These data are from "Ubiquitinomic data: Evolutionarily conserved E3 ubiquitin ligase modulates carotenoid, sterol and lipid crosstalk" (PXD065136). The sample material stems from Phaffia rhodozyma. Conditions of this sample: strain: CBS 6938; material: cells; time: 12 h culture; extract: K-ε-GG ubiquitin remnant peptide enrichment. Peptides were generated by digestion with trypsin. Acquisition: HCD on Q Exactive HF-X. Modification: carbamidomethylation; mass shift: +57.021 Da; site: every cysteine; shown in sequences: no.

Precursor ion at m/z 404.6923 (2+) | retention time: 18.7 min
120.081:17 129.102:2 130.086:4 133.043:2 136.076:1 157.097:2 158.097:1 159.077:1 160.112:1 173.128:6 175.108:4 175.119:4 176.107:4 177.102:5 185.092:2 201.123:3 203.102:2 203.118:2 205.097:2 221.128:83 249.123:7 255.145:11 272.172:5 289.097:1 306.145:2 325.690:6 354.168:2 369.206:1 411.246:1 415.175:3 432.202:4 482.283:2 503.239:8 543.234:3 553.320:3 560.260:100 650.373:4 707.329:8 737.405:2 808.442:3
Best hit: TFGACPR
Assignment confidence: confident
Molecular formula: C34H53N11O10S | Calculated monoisotopic mass: 807.3698 Da | Matched intensity: 82% | Protein: Casein kinase II subunit beta (A0A0F7SF38) | Organism: Phaffia rhodozyma | Stretches of unproven order: none
Ion assignments:
175.119	y(1) +R
272.172	y(2) +P
432.202	y(3) +C
503.239	y(4) +A
560.260	y(5) +G
707.329	y(6) +F
354.168	y(6)++
249.123	b(2) +TF
306.145	b(3) +G
255.145	y(2)-NH3
415.175	y(3)-NH3
543.234	y(5)-NH3
221.128	a(2)
177.102	internal FG-CO
205.097	internal FG
289.097	internal GAC
120.081	imm F
133.043	imm C(cam)